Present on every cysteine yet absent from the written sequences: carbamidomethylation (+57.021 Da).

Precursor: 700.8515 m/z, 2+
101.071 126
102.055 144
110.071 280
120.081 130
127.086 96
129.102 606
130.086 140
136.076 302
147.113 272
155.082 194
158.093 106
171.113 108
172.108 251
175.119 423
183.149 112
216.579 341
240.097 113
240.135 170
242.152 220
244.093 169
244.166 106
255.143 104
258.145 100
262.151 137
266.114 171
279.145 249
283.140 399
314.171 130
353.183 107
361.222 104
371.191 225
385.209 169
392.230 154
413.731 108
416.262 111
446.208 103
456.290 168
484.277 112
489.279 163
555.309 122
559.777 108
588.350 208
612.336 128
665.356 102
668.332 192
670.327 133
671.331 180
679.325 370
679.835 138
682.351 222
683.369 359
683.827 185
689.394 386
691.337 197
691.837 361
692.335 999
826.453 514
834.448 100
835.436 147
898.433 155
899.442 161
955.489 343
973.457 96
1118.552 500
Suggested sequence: [+26.0157]-QQYEHTVQVSR 0.90
PTMs: an acetaldehyde adduct on the N-terminus
Precursor mass error: +2.9 ppm
Bonds covered: 10 of 10
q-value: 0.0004
Protein: SEC14-like protein 2 (Sec14l2, Q99J08)
Position in protein: 276-286
Taxon: Mus musculus
Precursor neutral mass: 1399.688 Da
Stretches of unproven order: none
Marked peaks: y1 175.119, y2 262.151, y3 361.222, y4 489.279, y5 588.350, y6 689.394, y7 826.453, y7²⁺ 413.731, y8 955.489, y9 1118.552, y9²⁺ 559.777, b1 155.082, b2 283.140, b3 446.208, y1-NH3 158.093, b2-NH3 266.114, a1 127.086, a2 255.143, prec-H2O²⁺ 691.837, prec-NH3²⁺ 692.335, Imm-Q 101.071, Imm-E 102.055, Imm-H 110.071, Imm-Y 136.076

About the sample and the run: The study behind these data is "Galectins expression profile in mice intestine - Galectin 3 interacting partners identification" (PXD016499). Species sampled: Mus musculus. The study asks whether glycolipid- and galectin-driven (GL-Lect) endocytosis operates in mouse intestinal enterocytes. Galectins in jejunum enterocyte lysates were enriched with lactose beads and identified by MS. His-tagged galectin-3 bound to jejunum (versus PBS alone) was pulled down with Ni-NTA to identify its binding partners. Sample conditions: strain: C57BL/6; material: jejunum enterocytes. Proteins were digested with trypsin. Ions fragmented via HCD.